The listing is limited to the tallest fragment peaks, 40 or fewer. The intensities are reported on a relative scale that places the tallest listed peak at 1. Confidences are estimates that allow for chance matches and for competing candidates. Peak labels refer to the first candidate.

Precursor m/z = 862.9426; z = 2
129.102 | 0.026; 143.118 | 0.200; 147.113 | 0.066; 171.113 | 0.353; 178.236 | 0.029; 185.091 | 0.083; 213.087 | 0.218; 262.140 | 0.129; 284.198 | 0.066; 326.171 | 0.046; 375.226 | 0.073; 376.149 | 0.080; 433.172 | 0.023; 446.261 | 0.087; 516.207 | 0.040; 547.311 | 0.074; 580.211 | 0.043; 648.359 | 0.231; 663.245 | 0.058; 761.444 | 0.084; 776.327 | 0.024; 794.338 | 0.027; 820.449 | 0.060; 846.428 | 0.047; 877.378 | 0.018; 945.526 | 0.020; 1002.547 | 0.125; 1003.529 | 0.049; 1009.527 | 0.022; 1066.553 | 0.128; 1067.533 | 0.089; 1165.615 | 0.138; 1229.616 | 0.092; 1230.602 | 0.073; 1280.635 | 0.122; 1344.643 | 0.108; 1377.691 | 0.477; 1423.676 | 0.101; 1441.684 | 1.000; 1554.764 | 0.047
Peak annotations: 129.102 -> y1-H2O, 143.118 -> a2, 147.113 -> y1, 171.113 -> b2, 185.091 -> int. PD-CO, 213.087 -> int. PD, 262.140 -> y2, 284.198 -> b3, 326.171 -> int. LPD, 375.226 -> y3, 376.149 -> int. PDY, 433.172 -> int. PDYG, 446.261 -> y4, 547.311 -> y5, 580.211 -> int. PDYGM(ox), 648.359 -> y6, 761.444 -> y7, 945.526 -> y9-CH4SO, 1002.547 -> y10-CH4SO, 1009.527 -> y9, 1066.553 -> y10, 1165.615 -> y11-CH4SO, 1229.616 -> y11, 1280.635 -> y12-CH4SO, 1344.643 -> y12, 1377.691 -> y13-CH4SO, 1423.676 -> y13-H2O, 1441.684 -> y13, 1554.764 -> y14
Top hit: AVLPDYGM(ox)TITTALDK (99%)
Modified residues: oxidation on M8 | Formula: C76H125N17O26S | Calculated mass: 1723.8702 Da | Share of listed intensity explained: 89% | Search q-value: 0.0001 | Taxon: Trichoplusia ni | Precursor neutral mass: 1723.871 Da | Order not fixed by the main ion series: A1-V2, M8-T9

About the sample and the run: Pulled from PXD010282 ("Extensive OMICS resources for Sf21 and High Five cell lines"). Organisms in this study: Spodoptera frugiperda and Trichoplusia ni. Experimental condition: strain: High Five; material: cells; extract: tryptic peptides, high pH reversed-phase prefractionated; method: MaxQuant Andromeda peak list, HCD FTMS. Proteolytic enzyme: trypsin. Processing: isotope clusters collapsed and converted to charge 1; other peaks left as measured.